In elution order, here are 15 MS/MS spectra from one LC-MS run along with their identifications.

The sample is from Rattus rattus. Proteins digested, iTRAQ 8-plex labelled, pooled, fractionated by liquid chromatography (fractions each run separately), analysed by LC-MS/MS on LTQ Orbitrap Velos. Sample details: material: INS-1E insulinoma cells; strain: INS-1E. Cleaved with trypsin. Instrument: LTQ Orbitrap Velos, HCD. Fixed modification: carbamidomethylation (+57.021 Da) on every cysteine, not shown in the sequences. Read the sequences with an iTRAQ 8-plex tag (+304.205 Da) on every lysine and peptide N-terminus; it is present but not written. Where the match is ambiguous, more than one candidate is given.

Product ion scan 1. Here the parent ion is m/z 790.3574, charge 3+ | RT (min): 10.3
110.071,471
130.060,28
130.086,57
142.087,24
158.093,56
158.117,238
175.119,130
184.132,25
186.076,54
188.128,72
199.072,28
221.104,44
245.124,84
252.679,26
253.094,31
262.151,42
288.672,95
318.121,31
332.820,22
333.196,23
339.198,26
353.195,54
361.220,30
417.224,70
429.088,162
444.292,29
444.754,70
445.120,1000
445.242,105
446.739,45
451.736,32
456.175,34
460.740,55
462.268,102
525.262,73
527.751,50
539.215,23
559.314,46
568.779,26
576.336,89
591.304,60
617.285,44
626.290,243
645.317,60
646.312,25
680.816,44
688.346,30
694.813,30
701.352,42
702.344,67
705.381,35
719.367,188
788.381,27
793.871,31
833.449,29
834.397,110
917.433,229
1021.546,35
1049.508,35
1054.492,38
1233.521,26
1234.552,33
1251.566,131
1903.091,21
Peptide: RDEQSESDHM[+15.9949]DQETVSR [very high]
Fragment assignments: imm(H) = 110.071, y1-NH3 = 158.093, y1 = 175.119, y2-NH3 = 245.124, int DH = 253.094, y2 = 262.151, b2(2+) = 288.672, b3(2+) = 353.195, y3 = 361.220, b4(2+) = 417.224, y4-NH3 = 445.242, b5-H2O(2+) = 451.736, b5(2+) = 460.740, y4 = 462.268, b6(2+) = 525.262, b2-NH3 = 559.314, b7(2+) = 568.779, b2 = 576.336, y5 = 591.304, b8(2+) = 626.290, b3-NH3 = 688.346, b9(2+) = 694.813, y6-H2O = 701.352, y6-NH3 = 702.344, b3 = 705.381, y6 = 719.367, b4 = 833.449, y7 = 834.397, y8-CH4SO = 917.433, b6 = 1049.508, y9-CH4SO = 1054.492, y10 = 1233.521, b8-NH3 = 1234.552, b8 = 1251.566

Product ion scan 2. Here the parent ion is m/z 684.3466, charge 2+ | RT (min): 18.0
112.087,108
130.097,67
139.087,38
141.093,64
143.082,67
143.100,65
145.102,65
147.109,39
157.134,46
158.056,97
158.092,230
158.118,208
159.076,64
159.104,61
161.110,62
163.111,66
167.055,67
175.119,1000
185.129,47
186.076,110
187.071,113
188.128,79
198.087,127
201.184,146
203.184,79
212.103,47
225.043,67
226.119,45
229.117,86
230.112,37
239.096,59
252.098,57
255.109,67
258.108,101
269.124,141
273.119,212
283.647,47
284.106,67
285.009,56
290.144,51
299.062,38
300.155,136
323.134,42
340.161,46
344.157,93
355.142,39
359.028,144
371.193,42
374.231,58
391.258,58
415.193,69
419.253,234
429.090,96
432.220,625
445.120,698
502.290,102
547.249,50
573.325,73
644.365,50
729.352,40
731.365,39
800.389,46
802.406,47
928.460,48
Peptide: NM[+15.9949]AALDAADR [very high]
Fragment assignments: imm(R-NH3) = 112.087, y1-NH3 = 158.092, y1 = 175.119, int DAA = 258.108, y2-NH3 = 273.119, y2 = 290.144, int ALD = 300.155, y3-NH3 = 344.157, int AALD = 371.193, a1 = 391.258, y4-NH3 = 415.193, b1 = 419.253, y4 = 432.220, b2-CH4SO = 502.290, y5 = 547.249, b3-CH4SO = 573.325, b4-CH4SO = 644.365, y7 = 731.365, y8 = 802.406

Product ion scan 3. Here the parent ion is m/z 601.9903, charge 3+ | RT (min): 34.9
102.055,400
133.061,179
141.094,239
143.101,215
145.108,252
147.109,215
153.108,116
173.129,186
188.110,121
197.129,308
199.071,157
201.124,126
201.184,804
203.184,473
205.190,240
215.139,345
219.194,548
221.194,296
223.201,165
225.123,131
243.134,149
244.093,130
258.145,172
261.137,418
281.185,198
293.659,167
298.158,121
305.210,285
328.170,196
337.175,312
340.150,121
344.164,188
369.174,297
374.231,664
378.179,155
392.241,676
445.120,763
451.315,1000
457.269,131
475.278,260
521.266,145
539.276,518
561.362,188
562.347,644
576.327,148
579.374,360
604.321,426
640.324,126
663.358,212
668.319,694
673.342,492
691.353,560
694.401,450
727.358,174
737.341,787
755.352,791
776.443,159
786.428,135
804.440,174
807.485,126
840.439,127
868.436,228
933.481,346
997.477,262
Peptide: SM[+15.9949]ESIEIDQK [very high]
Fragment assignments: imm(E) = 102.055, tag ion = 305.210, b1 = 392.241, y1 = 451.315, b2-CH4SO = 475.278, b2-H2O = 521.266, b2 = 539.276, y2-H2O = 561.362, y2-NH3 = 562.347, y2 = 579.374, b3-CH4SO = 604.321, a3 = 640.324, b3 = 668.319, b4-CH4SO = 691.353, y3 = 694.401, a4 = 727.358, b4-H2O = 737.341, b4 = 755.352, b5-CH4SO = 804.440, y4 = 807.485, a5 = 840.439, b5 = 868.436, b6-CH4SO = 933.481, b6 = 997.477

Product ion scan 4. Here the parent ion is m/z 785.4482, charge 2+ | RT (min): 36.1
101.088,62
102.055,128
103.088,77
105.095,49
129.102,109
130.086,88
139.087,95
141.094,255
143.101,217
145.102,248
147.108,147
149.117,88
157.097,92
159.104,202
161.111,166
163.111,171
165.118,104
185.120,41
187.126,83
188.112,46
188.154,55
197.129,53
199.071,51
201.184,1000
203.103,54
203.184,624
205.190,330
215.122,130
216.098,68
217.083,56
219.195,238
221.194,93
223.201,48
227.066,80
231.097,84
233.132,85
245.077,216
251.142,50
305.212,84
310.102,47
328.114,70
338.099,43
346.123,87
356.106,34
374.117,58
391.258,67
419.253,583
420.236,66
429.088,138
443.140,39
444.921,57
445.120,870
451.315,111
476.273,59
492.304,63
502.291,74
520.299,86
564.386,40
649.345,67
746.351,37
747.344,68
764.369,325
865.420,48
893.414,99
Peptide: NTEDEILK [very high]
Fragment assignments: imm(E) = 102.055, tag ion = 305.212, a1 = 391.258, b1 = 419.253, y1 = 451.315, a2 = 492.304, b2-H2O = 502.291, b2 = 520.299, b3 = 649.345, b4-H2O = 746.351, b4-NH3 = 747.344, b4 = 764.369, a5 = 865.420, b5 = 893.414

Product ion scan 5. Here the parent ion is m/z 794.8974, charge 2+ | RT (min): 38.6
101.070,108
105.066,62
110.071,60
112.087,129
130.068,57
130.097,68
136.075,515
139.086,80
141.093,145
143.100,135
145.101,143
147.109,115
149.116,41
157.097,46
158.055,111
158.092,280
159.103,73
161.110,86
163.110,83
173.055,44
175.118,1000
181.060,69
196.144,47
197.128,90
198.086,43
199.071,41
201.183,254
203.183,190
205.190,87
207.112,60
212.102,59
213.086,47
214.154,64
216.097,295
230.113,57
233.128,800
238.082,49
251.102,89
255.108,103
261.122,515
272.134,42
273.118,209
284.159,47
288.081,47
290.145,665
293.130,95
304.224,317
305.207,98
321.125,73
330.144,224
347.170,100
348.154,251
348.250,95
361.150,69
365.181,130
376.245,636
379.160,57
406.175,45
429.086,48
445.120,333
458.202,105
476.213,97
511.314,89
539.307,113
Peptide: AYPYSQIGDDR [high]
Fragment assignments: imm(Q) = 101.070, imm(R-NH3) = 112.087, imm(Y) = 136.075, y1-NH3 = 158.092, y1 = 175.118, y2-H2O = 272.134, y2-NH3 = 273.118, int GDD = 288.081, y2 = 290.145, int PYS-H2O = 330.144, int PYS = 348.154, a1 = 348.250, int YSQ-H2O = 361.150, b1 = 376.245, int YSQ = 379.160, int PYSQ = 476.213, a2 = 511.314, b2 = 539.307

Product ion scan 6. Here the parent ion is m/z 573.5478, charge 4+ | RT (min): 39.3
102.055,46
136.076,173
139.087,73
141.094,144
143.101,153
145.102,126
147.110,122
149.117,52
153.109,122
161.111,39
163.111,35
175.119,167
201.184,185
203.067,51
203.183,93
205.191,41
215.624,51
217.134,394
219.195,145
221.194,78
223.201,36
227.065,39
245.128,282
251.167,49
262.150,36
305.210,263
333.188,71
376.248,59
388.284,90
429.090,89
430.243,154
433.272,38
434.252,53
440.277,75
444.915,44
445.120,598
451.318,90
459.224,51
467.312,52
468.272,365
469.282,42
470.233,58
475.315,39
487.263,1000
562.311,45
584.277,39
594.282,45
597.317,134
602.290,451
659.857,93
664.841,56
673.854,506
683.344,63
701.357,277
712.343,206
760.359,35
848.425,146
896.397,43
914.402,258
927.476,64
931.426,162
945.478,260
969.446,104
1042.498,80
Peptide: YEDSDKPFVDGPASR [very high]
Fragment assignments: imm(E) = 102.055, imm(Y) = 136.076, y1 = 175.119, int DS = 203.067, y4(2+) = 215.624, int PF-CO = 217.134, int PF = 245.128, y2 = 262.150, tag ion = 305.210, y3 = 333.188, y4 = 430.243, a1 = 440.277, int PFVD = 459.224, b1 = 468.272, b1 iso1 = 469.282, y5-NH3 = 470.233, y5 = 487.263, y6-H2O = 584.277, b2 = 597.317, y6 = 602.290, b6(2+) = 673.854, y7-H2O = 683.344, y7 = 701.357, b3 = 712.343, y8 = 848.425, b5-H2O = 896.397, b5 = 914.402, y9 = 945.478

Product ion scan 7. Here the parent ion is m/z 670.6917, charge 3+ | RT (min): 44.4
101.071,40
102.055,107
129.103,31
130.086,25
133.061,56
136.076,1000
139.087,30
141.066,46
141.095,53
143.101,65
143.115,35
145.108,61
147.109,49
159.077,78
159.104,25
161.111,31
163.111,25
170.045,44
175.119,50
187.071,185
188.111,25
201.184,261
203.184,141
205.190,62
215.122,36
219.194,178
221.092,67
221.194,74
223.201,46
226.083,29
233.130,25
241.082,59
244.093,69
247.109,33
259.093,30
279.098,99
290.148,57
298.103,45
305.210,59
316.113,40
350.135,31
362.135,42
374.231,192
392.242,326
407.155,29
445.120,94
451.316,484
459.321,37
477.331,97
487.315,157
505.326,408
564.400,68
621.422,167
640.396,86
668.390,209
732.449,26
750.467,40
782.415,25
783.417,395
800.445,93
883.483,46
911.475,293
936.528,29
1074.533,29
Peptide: SLYDQYGEEGLK [very high]
Fragment assignments: imm(Q) = 101.071, imm(E) = 102.055, imm(Y) = 136.076, int GE-CO = 159.077, int GE = 187.071, int YG = 221.092, int EE-H2O = 241.082, int DQ = 244.093, int EE = 259.093, int YD = 279.098, int GEE-H2O = 298.103, tag ion = 305.210, int GEE = 316.113, int YGE = 350.135, b1 = 392.242, int YDQ = 407.155, y1 = 451.316, a2 = 477.331, b2-H2O = 487.315, b2 = 505.326, y2 = 564.400, y3 = 621.422, a3 = 640.396, b3 = 668.390, y4-H2O = 732.449, y4 = 750.467, b4 = 783.417, a5 = 883.483, b5 = 911.475, y6 = 936.528, b6 = 1074.533

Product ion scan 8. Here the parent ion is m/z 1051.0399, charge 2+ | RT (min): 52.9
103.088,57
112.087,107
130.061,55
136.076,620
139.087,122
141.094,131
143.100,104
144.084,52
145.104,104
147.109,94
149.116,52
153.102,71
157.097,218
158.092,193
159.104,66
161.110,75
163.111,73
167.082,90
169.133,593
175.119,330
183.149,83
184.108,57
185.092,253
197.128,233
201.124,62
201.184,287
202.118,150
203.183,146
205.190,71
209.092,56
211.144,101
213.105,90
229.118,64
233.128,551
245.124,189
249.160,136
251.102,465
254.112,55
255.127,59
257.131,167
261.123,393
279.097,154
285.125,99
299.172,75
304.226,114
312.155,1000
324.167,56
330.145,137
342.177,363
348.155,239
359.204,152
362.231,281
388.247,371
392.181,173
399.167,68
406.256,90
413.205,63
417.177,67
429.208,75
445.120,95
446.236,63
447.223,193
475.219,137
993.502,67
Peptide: TPVDYIDLPYSSSPSR [high]
Fragment assignments: imm(R-NH3) = 112.087, imm(Y) = 136.076, y1-NH3 = 158.092, y1 = 175.119, y2-NH3 = 245.124, y3-NH3 = 342.177, y3 = 359.204, b1 = 406.256, y4-NH3 = 429.208, y4 = 446.236, y9 = 993.502

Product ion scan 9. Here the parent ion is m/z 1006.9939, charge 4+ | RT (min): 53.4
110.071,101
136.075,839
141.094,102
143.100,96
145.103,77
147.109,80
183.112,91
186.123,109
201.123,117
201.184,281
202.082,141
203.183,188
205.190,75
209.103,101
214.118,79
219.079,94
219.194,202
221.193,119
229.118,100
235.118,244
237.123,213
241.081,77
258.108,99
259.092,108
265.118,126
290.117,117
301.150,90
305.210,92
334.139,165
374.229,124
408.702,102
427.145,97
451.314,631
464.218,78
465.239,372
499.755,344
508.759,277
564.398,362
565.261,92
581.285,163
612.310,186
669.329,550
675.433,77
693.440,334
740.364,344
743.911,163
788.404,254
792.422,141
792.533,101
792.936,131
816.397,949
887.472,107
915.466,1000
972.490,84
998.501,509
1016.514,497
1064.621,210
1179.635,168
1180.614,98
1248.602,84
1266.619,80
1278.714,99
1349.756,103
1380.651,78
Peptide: CFGFVTYSNVEEADAAM[+15.9949]AASPHAVDGNTVELK [very high]
Fragment assignments: imm(H) = 110.071, imm(Y) = 136.075, int VT-H2O = 183.112, int NV-CO = 186.123, int VT = 201.123, int SN = 202.082, int HA = 209.103, int NV = 214.118, int AM[+15.9949] = 219.079, int VE = 229.118, int PH = 235.118, int TY-CO = 237.123, int EE-H2O = 241.081, int ADA = 258.108, int EE = 259.092, int TY = 265.118, int AAM[+15.9949] = 290.117, int SNV = 301.150, tag ion = 305.210, y1 = 451.314, int YSNV = 464.218, b1 = 465.239, y2 = 564.398, b2 = 612.310, b3 = 669.329, y3-H2O = 675.433, y3 = 693.440, y11(2+) = 743.911, a4 = 788.404, y12(2+) = 792.422, y12(2+) iso1 = 792.936, b4 = 816.397, a5 = 887.472, b5 = 915.466, b6-H2O = 998.501, b6 = 1016.514, y7 = 1064.621, y8 = 1179.635, b8-H2O = 1248.602, b8 = 1266.619, y9 = 1278.714, y10 = 1349.756, b9 = 1380.651

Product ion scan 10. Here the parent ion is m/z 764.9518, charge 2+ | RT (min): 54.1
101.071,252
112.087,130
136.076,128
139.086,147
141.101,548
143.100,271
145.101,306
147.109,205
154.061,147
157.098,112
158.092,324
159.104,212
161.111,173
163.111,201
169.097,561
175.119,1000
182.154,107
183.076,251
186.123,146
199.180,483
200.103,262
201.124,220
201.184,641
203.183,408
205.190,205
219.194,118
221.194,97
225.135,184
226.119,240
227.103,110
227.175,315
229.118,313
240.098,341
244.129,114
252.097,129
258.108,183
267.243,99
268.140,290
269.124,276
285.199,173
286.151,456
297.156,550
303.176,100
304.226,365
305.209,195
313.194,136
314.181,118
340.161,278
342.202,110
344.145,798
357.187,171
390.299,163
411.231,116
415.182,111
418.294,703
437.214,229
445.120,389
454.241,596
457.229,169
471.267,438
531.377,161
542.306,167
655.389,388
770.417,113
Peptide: LLLDDLAPAQR [very high]
Fragment assignments: imm(Q) = 101.071, imm(R-NH3) = 112.087, y1-NH3 = 158.092, y1 = 175.119, y2-NH3 = 286.151, int PAQ = 297.156, y2 = 303.176, tag ion = 305.209, int LLD = 342.202, int LDD = 344.145, y3-NH3 = 357.187, a1 = 390.299, int DDLA = 415.182, b1 = 418.294, y4-NH3 = 454.241, int LLDD = 457.229, y4 = 471.267, b2 = 531.377, y5 = 542.306, y6 = 655.389, y7 = 770.417

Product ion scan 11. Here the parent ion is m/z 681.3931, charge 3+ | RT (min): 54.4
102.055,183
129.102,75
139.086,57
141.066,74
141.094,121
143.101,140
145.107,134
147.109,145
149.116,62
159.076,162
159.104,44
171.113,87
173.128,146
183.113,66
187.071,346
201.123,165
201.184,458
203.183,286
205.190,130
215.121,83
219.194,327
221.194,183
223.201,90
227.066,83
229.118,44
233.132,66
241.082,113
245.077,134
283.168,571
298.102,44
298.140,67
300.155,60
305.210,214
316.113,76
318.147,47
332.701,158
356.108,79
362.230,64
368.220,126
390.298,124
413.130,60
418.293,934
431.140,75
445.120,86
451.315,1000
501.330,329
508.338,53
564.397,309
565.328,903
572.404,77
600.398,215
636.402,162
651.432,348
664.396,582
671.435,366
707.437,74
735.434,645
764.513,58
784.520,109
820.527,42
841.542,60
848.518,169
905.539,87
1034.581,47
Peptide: IM[+15.9949]VALGEEDLSIK [very high]
Fragment assignments: imm(E) = 102.055, int GE-CO = 159.076, int VA = 171.113, int LS-CO = 173.128, int LS-H2O = 183.113, int GE = 187.071, int LS = 201.123, int ED-H2O = 227.066, int DL = 229.118, int ED = 245.077, int GEE-H2O = 298.102, int LGE = 300.155, tag ion = 305.210, int GEE = 316.113, int M[+15.9949]VA = 318.147, a1 = 390.298, b1 = 418.293, int GEED = 431.140, y1 = 451.315, b2-CH4SO = 501.330, y2 = 564.397, b2 = 565.328, b3-CH4SO = 600.398, a3 = 636.402, y3 = 651.432, b3 = 664.396, b4-CH4SO = 671.435, a4 = 707.437, b4 = 735.434, y4 = 764.513, b5-CH4SO = 784.520, a5 = 820.527, b6-CH4SO = 841.542, b5 = 848.518, b6 = 905.539, b7 = 1034.581

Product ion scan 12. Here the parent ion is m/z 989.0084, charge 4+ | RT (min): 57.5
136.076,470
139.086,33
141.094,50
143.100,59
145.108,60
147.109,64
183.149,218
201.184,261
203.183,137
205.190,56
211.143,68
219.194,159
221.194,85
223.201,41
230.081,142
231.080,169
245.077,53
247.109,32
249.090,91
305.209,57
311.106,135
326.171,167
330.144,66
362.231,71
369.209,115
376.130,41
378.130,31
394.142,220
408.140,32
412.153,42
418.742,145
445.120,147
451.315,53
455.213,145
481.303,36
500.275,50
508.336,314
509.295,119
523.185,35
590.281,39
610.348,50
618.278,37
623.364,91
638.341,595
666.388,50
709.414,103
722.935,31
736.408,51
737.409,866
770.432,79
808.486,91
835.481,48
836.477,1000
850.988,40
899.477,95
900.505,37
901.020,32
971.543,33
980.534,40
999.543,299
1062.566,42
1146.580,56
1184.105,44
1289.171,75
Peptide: GFEVVYM[+15.9949]TEPIDEYCVQQLKEFDGK [very high]
Fragment assignments: imm(Y) = 136.076, int PI-CO = 183.149, int PI = 211.143, int M[+15.9949]T-H2O = 231.080, int DE = 245.077, int M[+15.9949]T = 249.090, tag ion = 305.209, int YM[+15.9949] = 311.106, int PID = 326.171, b1 = 362.231, int M[+15.9949]TE = 378.130, int YM[+15.9949]T-H2O = 394.142, int DEY = 408.140, int YM[+15.9949]T = 412.153, y1 = 451.315, int EPID = 455.213, a2 = 481.303, y2 = 508.336, b2 = 509.295, a3 = 610.348, int PIDEY = 618.278, y3 = 623.364, b3 = 638.341, y6(2+) = 666.388, a4 = 709.414, y7(2+) = 722.935, b4 = 737.409, y4 = 770.432, a5 = 808.486, b5 = 836.477, y9(2+) = 850.988, y5 = 899.477, y11-H2O(2+) = 971.543, y11(2+) = 980.534, b6 = 999.543, b7 = 1146.580, y14(2+) = 1184.105, y16(2+) = 1289.171

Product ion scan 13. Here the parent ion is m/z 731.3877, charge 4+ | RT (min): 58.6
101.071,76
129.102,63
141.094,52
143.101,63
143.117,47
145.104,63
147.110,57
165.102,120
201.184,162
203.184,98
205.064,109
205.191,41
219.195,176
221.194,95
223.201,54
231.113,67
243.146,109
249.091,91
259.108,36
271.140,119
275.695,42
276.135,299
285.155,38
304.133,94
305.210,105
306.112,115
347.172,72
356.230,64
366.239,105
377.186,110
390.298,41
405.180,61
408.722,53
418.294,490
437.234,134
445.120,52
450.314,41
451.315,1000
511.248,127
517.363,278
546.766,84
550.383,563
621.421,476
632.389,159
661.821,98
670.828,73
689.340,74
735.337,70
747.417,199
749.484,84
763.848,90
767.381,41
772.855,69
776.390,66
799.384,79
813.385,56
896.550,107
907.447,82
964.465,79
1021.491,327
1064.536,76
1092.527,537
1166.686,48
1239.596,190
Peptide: IVDDCGGAFTM[+15.9949]GVIGGGVFQAVK [very high]
Fragment assignments: imm(Q) = 101.071, int M[+15.9949]G = 205.064, int TM[+15.9949] = 249.091, int GGGV = 271.140, y2(2+) = 275.695, int FQ = 276.135, int IGGG = 285.155, int M[+15.9949]GV = 304.133, tag ion = 305.210, int TM[+15.9949]G = 306.112, int FQA = 347.172, int GAFT = 377.186, a1 = 390.298, int TM[+15.9949]GV = 405.180, b1 = 418.294, y1 = 451.315, b2 = 517.363, y2 = 550.383, y3 = 621.421, b3 = 632.389, b4 = 747.417, y4 = 749.484, y5 = 896.550, b5 = 907.447, b6 = 964.465, b7 = 1021.491, a8 = 1064.536, b8 = 1092.527, y9 = 1166.686, b9 = 1239.596

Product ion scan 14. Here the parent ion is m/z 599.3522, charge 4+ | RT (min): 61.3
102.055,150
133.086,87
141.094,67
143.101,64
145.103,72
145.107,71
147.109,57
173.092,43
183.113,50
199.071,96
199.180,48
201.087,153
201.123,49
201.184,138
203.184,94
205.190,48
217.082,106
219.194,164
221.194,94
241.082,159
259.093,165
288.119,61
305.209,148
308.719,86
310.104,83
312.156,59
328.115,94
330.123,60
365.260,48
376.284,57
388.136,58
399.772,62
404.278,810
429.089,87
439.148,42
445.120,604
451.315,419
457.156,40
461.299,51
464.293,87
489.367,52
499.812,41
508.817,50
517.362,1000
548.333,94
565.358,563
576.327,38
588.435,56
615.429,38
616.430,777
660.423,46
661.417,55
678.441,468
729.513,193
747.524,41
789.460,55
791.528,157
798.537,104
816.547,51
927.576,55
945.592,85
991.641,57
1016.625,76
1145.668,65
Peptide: VIVLSEAEEESLILNK [very high]
Fragment assignments: imm(E) = 102.055, int EA-CO = 173.092, int LS-H2O = 183.113, int SE-H2O = 199.071, int EA = 201.087, int LS = 201.123, int SE = 217.082, int EE-H2O = 241.082, int EE = 259.093, int SEA = 288.119, tag ion = 305.209, int EAE = 330.123, a1 = 376.284, int EEE = 388.136, b1 = 404.278, y1 = 451.315, a2 = 489.367, b2 = 517.362, y2-NH3 = 548.333, y2 = 565.358, a3 = 588.435, b3 = 616.430, y3-H2O = 660.423, y3-NH3 = 661.417, y3 = 678.441, b4 = 729.513, y4 = 791.528, b5-H2O = 798.537, b5 = 816.547, b6-H2O = 927.576, b6 = 945.592, y6 = 991.641, b7 = 1016.625, b8 = 1145.668

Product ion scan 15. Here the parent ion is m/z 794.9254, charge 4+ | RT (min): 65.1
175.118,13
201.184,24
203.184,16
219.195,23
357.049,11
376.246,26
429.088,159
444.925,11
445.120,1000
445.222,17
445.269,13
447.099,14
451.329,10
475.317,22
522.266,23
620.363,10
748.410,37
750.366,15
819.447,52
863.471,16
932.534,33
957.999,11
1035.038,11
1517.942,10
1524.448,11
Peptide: AVSGEALLM[+15.9949]ADECTKLIIDEAFR [high]
Fragment assignments: y1 = 175.118, b1 = 376.246, b2 = 475.317, y4 = 522.266, b5 = 748.410, y6 = 750.366, b6 = 819.447, y7 = 863.471, b7 = 932.534